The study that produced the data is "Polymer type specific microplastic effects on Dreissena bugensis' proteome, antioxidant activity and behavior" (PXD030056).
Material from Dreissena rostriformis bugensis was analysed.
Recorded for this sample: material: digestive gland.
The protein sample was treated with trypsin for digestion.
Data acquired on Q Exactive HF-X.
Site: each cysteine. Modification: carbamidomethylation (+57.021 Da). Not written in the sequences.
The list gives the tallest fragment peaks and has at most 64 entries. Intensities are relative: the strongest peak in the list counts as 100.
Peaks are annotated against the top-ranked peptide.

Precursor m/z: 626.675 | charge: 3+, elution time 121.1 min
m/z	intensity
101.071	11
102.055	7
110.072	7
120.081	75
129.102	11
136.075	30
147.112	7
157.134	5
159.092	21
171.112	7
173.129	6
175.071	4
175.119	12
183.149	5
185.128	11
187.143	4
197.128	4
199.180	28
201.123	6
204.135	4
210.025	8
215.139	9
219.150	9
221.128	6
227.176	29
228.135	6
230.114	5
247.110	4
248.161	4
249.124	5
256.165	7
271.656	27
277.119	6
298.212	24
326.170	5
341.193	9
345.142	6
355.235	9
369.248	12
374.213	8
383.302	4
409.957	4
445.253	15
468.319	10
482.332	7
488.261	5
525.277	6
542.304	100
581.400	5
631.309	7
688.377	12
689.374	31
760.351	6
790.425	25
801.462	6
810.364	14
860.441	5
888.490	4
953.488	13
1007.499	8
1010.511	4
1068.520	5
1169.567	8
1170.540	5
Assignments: y1 +R at 175.119; y3 +AQ at 374.213; y4 +A at 445.253; y5 +P at 542.304; y5^2 at 271.656; y6 +F at 689.374; y7 +T at 790.425; y8 +Y at 953.488; y9 +D at 1068.520; y10 +T at 1169.567; b2 +LL at 227.176; b3 +A at 298.212; b5 +IA at 482.332; b6 +V at 581.400; y5-NH3 at 525.277; a2 at 199.180; internal LA-CO at 157.134; internal AV at 171.112; internal LA at 185.128; internal TF-CO at 221.128; internal VQ at 228.135; internal QT at 230.114; internal TF at 249.124; internal AIA at 256.165; internal QTD at 345.142; internal AIAV at 355.235; internal LAIA at 369.248; imm. Q at 101.071; imm. F at 120.081; imm. Y at 136.075
Candidate: LLAIAVQTDYTFPAAQR
Posterior probability: 99%
Lower-ranked matches: n/a
Modified residues: none
Calculated monoisotopic mass: 1877.0047 Da
Observed mass: 1877.003 Da
Order not fixed by the main ion series: I4-A5, A15-Q16